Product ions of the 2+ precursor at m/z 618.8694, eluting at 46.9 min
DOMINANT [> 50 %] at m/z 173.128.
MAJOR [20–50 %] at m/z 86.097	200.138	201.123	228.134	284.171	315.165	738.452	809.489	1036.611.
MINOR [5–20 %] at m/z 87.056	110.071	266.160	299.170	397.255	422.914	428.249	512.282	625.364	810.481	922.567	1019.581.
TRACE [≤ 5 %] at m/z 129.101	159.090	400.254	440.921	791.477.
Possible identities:
- SINLALLDLHK [99%]
Explained intensity: 94%; Bonds covered: 8 of 10; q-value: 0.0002; Measured neutral mass: 1235.724 Da; Residues whose order the peaks leave open: S1-I2, H10-K11
Identified fragments:
86.097: L/I immonium
87.056: N immonium
110.071: H immonium
129.101: y1-H2O
173.128: a2
200.138: int. IN-CO
201.123: b2
228.134: int. IN
266.160: y2-H2O
284.171: y2
299.170: int. NLA
315.165: b3
397.255: y3
400.254: a4
428.249: b4
512.282: y4
625.364: y5
738.452: y6
791.477: y7-H2O
809.489: y7
922.567: y8
1019.581: y9-NH3
1036.611: y9

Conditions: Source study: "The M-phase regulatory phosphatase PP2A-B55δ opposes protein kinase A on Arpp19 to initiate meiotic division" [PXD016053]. Organism: Xenopus laevis. For digestion, trypsin was used. Data acquired on Q Exactive Plus.